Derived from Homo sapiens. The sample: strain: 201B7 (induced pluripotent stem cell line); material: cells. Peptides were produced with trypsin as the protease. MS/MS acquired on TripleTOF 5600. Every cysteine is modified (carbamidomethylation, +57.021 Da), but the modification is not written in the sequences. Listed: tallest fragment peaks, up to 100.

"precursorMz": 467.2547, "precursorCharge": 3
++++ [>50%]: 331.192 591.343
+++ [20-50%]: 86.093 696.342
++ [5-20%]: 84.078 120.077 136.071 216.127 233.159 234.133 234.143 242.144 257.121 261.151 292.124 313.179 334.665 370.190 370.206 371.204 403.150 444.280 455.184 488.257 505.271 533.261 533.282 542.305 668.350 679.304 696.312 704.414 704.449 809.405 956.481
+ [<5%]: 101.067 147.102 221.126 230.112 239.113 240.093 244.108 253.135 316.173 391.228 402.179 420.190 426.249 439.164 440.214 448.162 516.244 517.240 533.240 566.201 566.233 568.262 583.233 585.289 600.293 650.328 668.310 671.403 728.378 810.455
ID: LQQYYIFIPSK
Assignment confidence: 99%
Alternatives: none
Modifications: none; Calculated monoisotopic mass: 1398.7547 Da; Bond coverage: 8 of 10; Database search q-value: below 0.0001; Source protein: Probable ATP-dependent RNA helicase DDX47 (DDX47, Q9H0S4); Location: 238-248; Organism: Homo sapiens; Observed mass: 1398.742 Da
Assigned peaks: 331.192 -> y3, 591.343 -> y5, 86.093 -> L/I immonium, 696.342 -> b5, 444.280 -> y4, 120.077 -> F immonium, 809.405 -> b6, 505.271 -> a4, 370.206 -> b3, 242.144 -> b2, 956.481 -> b7, 679.304 -> b5-NH3, 313.179 -> y3-H2O, 533.282 -> b4, 234.143 -> y2, 257.121 -> int. QQ, 440.214 -> int. YYI, 516.244 -> b4-NH3